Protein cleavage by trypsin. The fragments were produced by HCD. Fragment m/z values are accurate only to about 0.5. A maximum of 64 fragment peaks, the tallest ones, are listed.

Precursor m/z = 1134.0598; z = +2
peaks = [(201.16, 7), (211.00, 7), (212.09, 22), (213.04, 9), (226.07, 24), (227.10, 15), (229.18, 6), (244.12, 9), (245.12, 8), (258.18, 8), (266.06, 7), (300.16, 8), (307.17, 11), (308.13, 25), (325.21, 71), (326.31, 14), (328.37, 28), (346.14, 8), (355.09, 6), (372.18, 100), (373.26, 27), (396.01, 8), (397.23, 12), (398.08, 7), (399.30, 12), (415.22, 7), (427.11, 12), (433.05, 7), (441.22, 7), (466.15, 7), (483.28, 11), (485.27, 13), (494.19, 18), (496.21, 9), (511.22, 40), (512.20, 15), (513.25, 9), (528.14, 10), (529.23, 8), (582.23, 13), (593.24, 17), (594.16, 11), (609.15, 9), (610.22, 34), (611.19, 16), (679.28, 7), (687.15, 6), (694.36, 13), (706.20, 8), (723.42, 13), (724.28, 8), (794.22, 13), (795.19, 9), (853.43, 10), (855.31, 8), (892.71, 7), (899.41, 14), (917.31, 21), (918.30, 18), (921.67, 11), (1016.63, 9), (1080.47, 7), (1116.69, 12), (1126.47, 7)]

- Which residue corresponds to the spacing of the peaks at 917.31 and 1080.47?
  The residue matching the gap of 163.16 is tyrosine (Y), residue mass 163.06.

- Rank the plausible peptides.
  NPLWVLAYDDYPM(ox)TSIPQK
Est. probability: 0.99
Competing matches: none close

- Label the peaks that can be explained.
  372.18 y3 | 325.21 b3 | 511.22 b4 | 610.22 b5 | 373.26 y3 13C | 308.13 b3-NH3 | 212.09 b2 | 917.31 y8 | 494.19 b4-NH3 | 593.24 b5-NH3 | 611.19 b5 13C | 512.20 b4 13C | 899.41 y8-H2O | 723.42 b6 | 485.27 y4 | 582.23 a5 | 483.28 a4 | 307.17 b3-H2O | 724.28 b6 13C | 1080.47 y9 | 355.09 y3-NH3